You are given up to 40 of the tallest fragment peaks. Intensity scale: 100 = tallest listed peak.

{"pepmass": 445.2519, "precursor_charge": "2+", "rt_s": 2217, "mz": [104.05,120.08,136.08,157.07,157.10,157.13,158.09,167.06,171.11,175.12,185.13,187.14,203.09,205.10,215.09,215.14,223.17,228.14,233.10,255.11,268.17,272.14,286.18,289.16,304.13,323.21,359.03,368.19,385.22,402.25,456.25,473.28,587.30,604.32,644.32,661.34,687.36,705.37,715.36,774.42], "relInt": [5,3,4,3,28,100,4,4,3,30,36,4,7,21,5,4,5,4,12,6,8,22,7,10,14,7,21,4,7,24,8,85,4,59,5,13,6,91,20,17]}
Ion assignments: 175.12 y1 | 289.16 y2 | 402.25 y3 | 473.28 y4 | 604.32 y5 | 705.37 y6 | 185.13 b2 | 286.18 b3 | 158.09 y1-17 | 272.14 y2-17 | 385.22 y3-17 | 456.25 y4-17 | 587.30 y5-17 | 687.36 y6-18 | 268.17 b3-18 | 157.13 a2 | 187.14 int. LT-28 | 203.09 int. MA | 205.10 int. TM-28 | 215.09 int. TM-18 | 215.14 int. LT | 228.14 int. LN | 233.10 int. TM | 304.13 int. TMA | 104.05 imm M
Top candidate: ALTMALNR
Estimated confidence: near certain, 99%
Modified residues: none | Molecular formula: C37H68N12O11S | Mass error: +4.6 ppm | Measured neutral mass: 888.489 Da | Order taken from the database: A1-L2

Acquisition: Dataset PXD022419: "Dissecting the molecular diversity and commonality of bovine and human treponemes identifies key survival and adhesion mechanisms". Experimental condition: material: cell pellet. The sample was digested using trypsin. Measured on Q Exactive.